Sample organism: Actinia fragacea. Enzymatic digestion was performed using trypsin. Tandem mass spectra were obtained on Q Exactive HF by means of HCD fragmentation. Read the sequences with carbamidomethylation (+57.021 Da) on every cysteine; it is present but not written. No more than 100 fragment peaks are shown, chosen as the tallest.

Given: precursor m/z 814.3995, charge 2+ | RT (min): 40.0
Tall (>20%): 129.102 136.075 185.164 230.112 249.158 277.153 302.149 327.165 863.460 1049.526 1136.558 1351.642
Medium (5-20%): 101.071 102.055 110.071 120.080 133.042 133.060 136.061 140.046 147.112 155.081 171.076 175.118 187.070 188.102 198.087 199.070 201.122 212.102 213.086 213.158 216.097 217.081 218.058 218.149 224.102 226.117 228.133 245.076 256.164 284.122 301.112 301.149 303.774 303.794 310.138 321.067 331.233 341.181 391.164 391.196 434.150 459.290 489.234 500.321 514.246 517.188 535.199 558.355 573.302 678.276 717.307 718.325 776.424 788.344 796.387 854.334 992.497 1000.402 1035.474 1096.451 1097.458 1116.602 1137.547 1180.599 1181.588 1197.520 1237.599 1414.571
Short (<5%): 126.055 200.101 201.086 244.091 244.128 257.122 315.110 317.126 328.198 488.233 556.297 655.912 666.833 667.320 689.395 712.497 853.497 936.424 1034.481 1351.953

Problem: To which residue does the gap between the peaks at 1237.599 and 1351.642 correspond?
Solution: The distance between the peaks is 114.043, which fits the residue mass of asparagine (N), 114.043.

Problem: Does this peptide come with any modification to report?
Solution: The answer is no.

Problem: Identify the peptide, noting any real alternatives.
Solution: YINTSGESSMVQLAK (99%)

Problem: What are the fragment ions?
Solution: 147.112 is y1; 218.149 is y2; 331.233 is y3; 459.290 is y4; 558.355 is y5; 689.395 is y6; 776.424 is y7; 863.460 is y8; 992.497 is y9; 1049.526 is y10; 1136.558 is y11; 1237.599 is y12; 1351.642 is y13; 277.153 is b2; 391.196 is b3; 129.102 is y1-18; 201.122 is y2-17; 667.320 is y13-18^2; 249.158 is a2; 101.071 is imm Q; 102.055 is imm E; 136.075 is imm Y

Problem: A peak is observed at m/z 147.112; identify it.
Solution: m/z 147.112 corresponds to y1, i.e. the last residue (K), charge 1+.

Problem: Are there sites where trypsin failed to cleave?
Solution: No, none.

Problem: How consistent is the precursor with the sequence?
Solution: Error in ppm: -4.8 (calculated m/z 814.4034).